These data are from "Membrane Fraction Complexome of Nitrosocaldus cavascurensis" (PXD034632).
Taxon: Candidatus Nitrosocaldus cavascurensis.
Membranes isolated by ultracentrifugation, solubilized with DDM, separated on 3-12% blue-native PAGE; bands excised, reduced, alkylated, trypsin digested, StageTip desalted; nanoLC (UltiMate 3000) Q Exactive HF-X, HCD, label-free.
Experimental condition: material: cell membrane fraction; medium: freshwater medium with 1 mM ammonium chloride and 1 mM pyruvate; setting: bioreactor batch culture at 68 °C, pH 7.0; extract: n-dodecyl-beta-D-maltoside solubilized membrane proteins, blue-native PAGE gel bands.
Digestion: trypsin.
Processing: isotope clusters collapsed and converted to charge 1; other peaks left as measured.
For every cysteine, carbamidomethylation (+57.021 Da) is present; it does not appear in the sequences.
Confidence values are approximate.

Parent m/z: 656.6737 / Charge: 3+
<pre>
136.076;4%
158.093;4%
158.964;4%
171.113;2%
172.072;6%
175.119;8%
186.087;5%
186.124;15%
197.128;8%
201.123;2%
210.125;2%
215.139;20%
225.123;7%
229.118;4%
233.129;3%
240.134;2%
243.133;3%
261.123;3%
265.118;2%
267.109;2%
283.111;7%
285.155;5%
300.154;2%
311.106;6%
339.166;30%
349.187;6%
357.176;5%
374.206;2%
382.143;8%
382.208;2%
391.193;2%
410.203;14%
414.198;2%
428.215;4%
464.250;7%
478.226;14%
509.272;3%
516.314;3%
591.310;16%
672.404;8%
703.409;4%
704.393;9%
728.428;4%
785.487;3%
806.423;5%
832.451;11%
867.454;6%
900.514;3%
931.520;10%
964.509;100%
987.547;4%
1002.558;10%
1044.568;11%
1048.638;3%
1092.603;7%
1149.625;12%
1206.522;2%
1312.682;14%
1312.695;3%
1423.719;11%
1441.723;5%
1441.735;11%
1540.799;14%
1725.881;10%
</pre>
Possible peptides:
1. ELNAVEYGKPYIISTDR (prob. 99%)
Modifications: none | Molecular formula: C88H138N22O29 | Theoretical neutral mass: 1967.0000 Da | Precursor mass error: -0.4 ppm | Backbone bonds with an ion: 14 of 16 | Precursor neutral mass: 1966.999 Da | Residues the ladder does not order: E1-L2, T15-D16
Peak assignments: [(136.076, "imm. Y"), (158.093, "y1-NH3"), (171.113, "AV internal"), (175.119, "y1"), (186.087, "NA internal"), (186.124, "GK internal"), (201.123, "IS internal"), (215.139, "a2"), (225.123, "b2-H2O"), (229.118, "VE internal"), (233.129, "PY-CO internal"), (243.133, "b2"), (261.123, "PY internal"), (285.155, "NAV internal"), (300.154, "AVE internal"), (339.166, "b3-H2O"), (349.187, "YGK internal"), (357.176, "b3"), (374.206, "PYI internal"), (391.193, "y3"), (410.203, "b4-H2O"), (414.198, "NAVE internal"), (428.215, "b4"), (478.226, "y4"), (509.272, "b5-H2O"), (591.310, "y5"), (704.393, "y6"), (806.423, "y14++"), (867.454, "y7"), (964.509, "y8"), (1092.603, "y9"), (1149.625, "y10"), (1312.695, "y11"), (1423.719, "y12-H2O"), (1441.735, "y12"), (1540.799, "y13"), (1725.881, "y15")]